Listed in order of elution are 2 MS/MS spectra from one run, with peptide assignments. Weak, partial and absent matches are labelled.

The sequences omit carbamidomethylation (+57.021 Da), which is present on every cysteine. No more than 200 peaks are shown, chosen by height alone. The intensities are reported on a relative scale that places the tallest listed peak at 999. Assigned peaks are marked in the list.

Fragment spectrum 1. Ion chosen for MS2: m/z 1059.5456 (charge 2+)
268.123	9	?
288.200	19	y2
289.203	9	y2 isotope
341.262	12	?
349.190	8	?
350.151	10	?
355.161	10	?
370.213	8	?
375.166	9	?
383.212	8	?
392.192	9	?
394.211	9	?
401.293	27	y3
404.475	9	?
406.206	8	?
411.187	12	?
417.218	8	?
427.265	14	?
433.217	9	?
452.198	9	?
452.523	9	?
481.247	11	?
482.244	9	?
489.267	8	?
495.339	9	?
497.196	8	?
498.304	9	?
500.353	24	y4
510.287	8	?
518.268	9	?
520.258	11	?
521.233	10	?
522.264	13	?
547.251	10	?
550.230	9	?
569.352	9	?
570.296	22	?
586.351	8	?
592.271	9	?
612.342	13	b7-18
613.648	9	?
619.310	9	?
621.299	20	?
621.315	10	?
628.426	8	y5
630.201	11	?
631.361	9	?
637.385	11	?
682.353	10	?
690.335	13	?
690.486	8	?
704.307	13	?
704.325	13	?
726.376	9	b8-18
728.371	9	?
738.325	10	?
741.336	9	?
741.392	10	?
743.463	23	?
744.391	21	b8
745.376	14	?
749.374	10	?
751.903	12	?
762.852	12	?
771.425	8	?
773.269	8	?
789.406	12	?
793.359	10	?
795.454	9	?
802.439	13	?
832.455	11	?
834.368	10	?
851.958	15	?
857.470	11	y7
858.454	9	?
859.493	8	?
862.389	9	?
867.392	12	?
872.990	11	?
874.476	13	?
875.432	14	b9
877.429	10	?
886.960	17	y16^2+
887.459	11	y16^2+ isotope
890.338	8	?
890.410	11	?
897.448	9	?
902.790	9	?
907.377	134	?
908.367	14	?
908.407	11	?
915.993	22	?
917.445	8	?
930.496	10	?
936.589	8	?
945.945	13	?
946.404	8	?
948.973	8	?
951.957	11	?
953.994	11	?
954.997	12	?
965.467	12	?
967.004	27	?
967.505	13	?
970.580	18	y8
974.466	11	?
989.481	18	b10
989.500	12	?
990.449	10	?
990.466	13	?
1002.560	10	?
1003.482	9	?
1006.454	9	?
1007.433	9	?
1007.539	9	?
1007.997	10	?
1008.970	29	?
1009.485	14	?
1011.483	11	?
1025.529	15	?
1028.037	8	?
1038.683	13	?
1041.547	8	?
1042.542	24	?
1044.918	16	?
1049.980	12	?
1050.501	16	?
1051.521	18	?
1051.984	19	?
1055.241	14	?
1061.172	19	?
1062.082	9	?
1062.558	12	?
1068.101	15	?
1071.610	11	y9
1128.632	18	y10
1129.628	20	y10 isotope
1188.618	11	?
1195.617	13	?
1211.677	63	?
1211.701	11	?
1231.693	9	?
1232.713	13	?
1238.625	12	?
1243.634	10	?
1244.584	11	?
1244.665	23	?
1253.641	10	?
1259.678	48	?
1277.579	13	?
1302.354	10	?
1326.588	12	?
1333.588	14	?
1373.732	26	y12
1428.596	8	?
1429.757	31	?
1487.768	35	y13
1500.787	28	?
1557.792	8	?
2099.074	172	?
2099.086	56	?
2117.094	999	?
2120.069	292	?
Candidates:
  VSTGATLNMNGTLDNQVIIR picked at isotope +1	0.50
  VSTGATLNMN(+0.98)GTLDNQVIIR	0.15
Neutral mass: 2117.077 Da (M+1 peak)

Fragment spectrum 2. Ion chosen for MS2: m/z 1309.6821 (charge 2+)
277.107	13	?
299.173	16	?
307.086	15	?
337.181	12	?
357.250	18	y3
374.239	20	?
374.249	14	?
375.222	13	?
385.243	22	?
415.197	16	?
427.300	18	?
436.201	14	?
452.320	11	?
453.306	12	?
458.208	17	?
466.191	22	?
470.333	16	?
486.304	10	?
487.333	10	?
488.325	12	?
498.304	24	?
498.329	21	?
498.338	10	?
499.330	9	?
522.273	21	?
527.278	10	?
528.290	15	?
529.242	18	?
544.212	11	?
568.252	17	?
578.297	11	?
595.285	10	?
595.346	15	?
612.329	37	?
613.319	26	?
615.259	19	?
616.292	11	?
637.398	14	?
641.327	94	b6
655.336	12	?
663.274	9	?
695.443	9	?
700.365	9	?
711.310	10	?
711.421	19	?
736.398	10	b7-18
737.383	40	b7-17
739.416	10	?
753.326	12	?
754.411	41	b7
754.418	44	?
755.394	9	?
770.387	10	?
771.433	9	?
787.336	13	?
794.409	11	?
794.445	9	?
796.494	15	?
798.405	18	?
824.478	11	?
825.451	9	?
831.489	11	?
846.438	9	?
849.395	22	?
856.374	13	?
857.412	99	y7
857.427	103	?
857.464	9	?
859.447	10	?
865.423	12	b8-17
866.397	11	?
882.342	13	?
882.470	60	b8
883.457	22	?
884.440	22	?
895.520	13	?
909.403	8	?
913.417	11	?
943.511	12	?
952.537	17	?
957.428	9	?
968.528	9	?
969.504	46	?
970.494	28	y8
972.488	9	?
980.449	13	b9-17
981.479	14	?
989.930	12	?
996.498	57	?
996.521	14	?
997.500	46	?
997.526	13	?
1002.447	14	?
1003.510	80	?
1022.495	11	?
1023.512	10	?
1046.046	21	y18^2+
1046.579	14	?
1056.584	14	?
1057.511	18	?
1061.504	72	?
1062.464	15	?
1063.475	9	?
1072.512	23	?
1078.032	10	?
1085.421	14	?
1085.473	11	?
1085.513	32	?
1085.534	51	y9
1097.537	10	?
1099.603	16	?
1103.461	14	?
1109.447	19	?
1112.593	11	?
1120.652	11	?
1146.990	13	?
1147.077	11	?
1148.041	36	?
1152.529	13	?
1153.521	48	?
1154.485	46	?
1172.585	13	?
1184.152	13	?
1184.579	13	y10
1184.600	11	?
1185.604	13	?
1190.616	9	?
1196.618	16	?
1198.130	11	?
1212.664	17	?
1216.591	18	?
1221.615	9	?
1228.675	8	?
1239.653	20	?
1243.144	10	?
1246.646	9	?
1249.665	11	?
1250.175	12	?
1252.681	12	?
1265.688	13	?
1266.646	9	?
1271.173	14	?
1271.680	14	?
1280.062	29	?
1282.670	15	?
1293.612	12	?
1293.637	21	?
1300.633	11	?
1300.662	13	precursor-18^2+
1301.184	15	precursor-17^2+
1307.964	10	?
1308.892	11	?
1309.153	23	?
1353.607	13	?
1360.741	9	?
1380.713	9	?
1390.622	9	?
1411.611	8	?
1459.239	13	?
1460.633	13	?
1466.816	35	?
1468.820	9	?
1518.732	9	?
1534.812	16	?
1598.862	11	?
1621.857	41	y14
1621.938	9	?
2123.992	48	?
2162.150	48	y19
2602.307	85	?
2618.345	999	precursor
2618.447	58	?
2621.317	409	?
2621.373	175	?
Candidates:
  NLNDALIQN(+0.98)PNLLVDIPCNELPK	0.40
  NLNDALIQ(+0.98)NPNLLVDIPCNELPK	0.30
  NLNDALIQNPNLLVDIPCNELPK picked at isotope +1	0.10
  NLNDALIQNPN(+0.98)LLVDIPCNELPK	0.05
Species: Chryseobacterium nematophagum | Neutral mass: 2617.350 Da

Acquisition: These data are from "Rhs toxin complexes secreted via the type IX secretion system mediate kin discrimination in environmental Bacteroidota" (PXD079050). Material from Chryseobacterium nematophagum was analysed. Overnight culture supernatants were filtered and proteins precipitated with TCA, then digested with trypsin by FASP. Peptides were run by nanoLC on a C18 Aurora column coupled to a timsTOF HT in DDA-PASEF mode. Sample details: material: culture supernatant (secreted proteins); genotype: wild type; time: overnight culture; extract: TCA precipitation. Peptides were produced with trypsin as the protease. Source instrument: timsTOF HT.